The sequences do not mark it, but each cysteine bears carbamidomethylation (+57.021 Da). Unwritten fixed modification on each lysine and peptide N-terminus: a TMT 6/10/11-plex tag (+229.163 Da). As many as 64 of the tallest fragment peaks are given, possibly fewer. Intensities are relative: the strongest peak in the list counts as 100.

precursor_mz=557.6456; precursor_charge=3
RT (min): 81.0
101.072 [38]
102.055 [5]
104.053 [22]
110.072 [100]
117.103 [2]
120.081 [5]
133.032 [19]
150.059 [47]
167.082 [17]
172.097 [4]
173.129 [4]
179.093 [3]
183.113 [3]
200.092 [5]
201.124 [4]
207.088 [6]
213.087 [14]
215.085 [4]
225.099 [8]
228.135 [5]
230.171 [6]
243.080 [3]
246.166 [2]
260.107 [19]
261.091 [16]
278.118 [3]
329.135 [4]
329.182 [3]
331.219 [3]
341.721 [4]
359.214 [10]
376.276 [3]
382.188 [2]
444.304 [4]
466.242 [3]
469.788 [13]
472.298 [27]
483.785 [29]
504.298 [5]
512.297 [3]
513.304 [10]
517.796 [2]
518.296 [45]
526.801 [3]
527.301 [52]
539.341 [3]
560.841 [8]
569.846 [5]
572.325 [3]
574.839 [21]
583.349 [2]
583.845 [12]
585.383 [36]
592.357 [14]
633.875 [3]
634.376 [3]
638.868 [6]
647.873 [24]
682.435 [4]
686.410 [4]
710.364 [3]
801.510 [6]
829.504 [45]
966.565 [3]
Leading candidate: ELLPFHSLQVQM
Chance of being right: 99%
PTMs: only the fixed ones | Chemical formula: C74[13C]4H124N17[15N]O20S | Calculated mass: 1669.9065 Da | Matched intensity: 79% | Backbone bonds with an ion: 11 of 11 | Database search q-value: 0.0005 | From protein: Myeloid-specific peroxidase (mpx, I3J6I9) | Protein positions: 358-369 | Taxon: Oreochromis niloticus
Explained peaks: {"imm. Q": 101.072, "imm. E": 102.055, "imm. M": 104.053, "imm. H": 110.072, "imm. F": 120.081, "y1": 150.059, "int. SL-CO": 173.129, "int. SL-H2O": 183.113, "int. SL": 201.124, "int. HS-H2O": 207.088, "int. HS": 225.099, "int. QV": 228.135, "whole tag": 230.171, "y2-H2O": 260.107, "y2-NH3": 261.091, "y2": 278.118, "int. SLQ": 329.182, "a1": 331.219, "b1": 359.214, "int. PFH": 382.188, "a2": 444.304, "int. HSLQ": 466.242, "b2": 472.298, "b6++": 483.785, "b7-H2O++": 518.296, "b7++": 527.301, "b8-H2O++": 574.839, "b8++": 583.845, "b3": 585.383, "b9-H2O++": 638.868, "b9++": 647.873, "b4": 682.435, "int. PFHSLQ": 710.364, "a5": 801.510, "b5": 829.504, "b6": 966.565}

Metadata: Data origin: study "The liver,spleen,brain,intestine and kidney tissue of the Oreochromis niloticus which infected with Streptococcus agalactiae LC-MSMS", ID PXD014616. Taxonomy: Oreochromis niloticus niloticus. The sample: fraction: 5. Digest: trypsin. Precursors were fragmented using HCD; instrument: Q Exactive.